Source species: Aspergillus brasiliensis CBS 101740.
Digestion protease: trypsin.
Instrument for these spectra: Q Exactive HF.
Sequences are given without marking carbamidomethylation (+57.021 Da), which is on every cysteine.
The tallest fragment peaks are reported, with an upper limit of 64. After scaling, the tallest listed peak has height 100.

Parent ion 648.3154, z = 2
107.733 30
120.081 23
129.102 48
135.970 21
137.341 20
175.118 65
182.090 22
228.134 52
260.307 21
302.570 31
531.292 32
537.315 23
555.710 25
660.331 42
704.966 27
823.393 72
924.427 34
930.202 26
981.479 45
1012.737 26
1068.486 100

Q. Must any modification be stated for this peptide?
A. No, there is none to report.

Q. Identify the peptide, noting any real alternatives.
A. LNSGTYENEIR [99%]

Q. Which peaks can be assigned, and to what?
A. 175.118 -> y(1) | 228.134 -> b(2) | 531.292 -> y(4) | 660.331 -> y(5) | 823.393 -> y(6) | 924.427 -> y(7) | 981.479 -> y(8) | 1068.486 -> y(9)

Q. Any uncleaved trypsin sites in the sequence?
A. No missed sites.

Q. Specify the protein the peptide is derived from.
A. Nuclear pore protein (ASPBRDRAFT_35918, A0A1L9UYV9), residues 973 to 983.

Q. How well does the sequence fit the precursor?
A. The expected m/z is 648.3149, making the error +0.7 ppm.